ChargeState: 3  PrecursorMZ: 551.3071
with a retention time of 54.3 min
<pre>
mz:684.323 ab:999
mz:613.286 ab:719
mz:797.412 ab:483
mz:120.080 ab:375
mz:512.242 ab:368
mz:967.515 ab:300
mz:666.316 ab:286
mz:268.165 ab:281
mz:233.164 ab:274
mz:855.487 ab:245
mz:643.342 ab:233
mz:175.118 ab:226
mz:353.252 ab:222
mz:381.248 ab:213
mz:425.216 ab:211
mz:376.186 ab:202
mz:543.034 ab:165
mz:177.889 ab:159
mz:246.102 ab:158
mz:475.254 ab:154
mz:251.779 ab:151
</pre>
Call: IFDVPLGILATSSYR
Confidence: 0.99
Other contenders: -
Molecular formula: C77H122N18O22 | Calculated mass: 1650.8981 Da | Share of listed intensity explained: 83% | Bonds covered: 9 of 14 | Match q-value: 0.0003 | Precursor neutral mass: 1650.899 Da | Order not fixed by the main ion series: I1-D3, P5-L6, G7-I8, S13-Y14
Fragment matches: 175.118 -> y1; 425.216 -> y3; 512.242 -> y4; 613.286 -> y5; 684.323 -> y6; 797.412 -> y7; 967.515 -> y9; 376.186 -> b3; 475.254 -> b4; 855.487 -> b8; 666.316 -> y6-H2O; 233.164 -> a2; 268.165 -> int PLG; 381.248 -> int PLGI; 120.080 -> imm. F

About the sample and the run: Digestion protease: trypsin. Which instrument and fragmentation? Orbitrap Exploris 480 and HCD.